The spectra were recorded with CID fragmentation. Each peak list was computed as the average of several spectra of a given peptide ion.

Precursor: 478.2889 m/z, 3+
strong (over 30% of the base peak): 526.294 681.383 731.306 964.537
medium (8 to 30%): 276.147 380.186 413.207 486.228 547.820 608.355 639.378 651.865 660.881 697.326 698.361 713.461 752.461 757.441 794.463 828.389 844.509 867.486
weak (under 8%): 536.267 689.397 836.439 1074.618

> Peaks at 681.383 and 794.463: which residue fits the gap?
Observed difference: 113.080. Matching residue: leucine or isoleucine (L/I). Residue mass: 113.084.

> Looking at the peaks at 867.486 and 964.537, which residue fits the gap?
Observed 97.051, residue mass 97.053, matched to proline (P).

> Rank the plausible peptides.
LNLKPDIILHEK
Est. probability: 0.99

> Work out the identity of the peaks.
964.537 = y8 | 526.294 = y4 | 681.383 = b6 | 413.207 = y3 | 752.461 = y6 | 276.147 = y2 | 794.463 = b7 | 651.865 = y11-NH3(2+) | 867.486 = y7 | 380.186 = internal LHE | 639.378 = y5 | 689.397 = internal PDIILH | 1074.618 = y9-H2O

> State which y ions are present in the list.
y2, y3, y4, y5, y6, y7 and y8.

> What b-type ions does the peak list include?
b6 and b7.

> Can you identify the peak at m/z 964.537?
m/z 964.537 is labelled y8, which refers to the last 8 residues (PDIILHEK), charge 1+.